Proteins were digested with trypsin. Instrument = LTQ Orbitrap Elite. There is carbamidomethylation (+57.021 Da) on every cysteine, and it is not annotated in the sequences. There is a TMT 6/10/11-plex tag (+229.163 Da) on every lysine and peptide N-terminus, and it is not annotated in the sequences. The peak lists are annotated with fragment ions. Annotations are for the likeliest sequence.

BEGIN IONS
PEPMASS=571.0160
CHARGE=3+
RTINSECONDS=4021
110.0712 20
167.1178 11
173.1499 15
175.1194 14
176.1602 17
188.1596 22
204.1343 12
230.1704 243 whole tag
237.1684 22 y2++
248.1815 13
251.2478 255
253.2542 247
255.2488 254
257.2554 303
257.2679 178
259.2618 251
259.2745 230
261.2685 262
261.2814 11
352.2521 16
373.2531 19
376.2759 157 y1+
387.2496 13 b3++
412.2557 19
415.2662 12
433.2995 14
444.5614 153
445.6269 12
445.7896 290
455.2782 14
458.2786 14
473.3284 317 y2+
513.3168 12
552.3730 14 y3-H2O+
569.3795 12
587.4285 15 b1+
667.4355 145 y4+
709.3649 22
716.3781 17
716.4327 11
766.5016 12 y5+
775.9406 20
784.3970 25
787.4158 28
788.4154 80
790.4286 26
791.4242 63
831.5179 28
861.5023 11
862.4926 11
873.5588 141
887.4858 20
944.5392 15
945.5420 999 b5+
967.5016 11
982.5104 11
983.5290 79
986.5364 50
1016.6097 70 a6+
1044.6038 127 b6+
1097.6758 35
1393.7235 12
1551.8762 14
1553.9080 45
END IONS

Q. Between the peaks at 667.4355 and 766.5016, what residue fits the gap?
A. The gap is 99.0661, which matches valine (V), residue mass 99.0684.

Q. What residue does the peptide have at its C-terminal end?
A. Lysine, K.

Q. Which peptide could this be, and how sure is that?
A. KGEGDVPPPK
Estimated confidence: 95%
Not ruled out: none